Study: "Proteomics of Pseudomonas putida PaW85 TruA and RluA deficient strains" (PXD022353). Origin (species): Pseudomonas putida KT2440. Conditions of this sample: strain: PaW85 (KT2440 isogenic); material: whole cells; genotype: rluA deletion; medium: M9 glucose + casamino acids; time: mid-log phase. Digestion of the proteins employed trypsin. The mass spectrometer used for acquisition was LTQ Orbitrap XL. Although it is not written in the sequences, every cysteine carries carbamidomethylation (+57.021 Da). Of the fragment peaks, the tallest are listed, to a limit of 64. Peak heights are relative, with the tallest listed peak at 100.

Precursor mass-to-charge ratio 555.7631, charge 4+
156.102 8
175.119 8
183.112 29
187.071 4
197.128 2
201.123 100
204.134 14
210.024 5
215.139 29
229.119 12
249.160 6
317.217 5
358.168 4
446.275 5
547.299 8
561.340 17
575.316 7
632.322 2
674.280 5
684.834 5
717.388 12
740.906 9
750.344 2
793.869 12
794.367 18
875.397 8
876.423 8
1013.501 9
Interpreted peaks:
- y2, 204.134
- y3, 317.217
- y5, 561.340
- y11 2+, 684.834
- y12 2+, 750.344
- y13 2+, 793.869
- y14 2+, 875.397
- b2, 229.119
- y4-H2O, 446.275
- a2, 201.123
- y13 2+ isotope, 794.367
Rank 1: DIELYSMCEHHMLPFIGK (confidence 0.90)
Mods: only the fixed ones
Chemical formula: C99H150N24O28S3
Intensity explained: 56%
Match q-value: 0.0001
Protein match: GTP cyclohydrolase 1 1 (folE1, Q88LV4)
Residues: 75-92
Organism: Pseudomonas putida
Order not fixed by the main ion series: D1-I2, E3-L4, C8-L13, P14-F15, G17-K18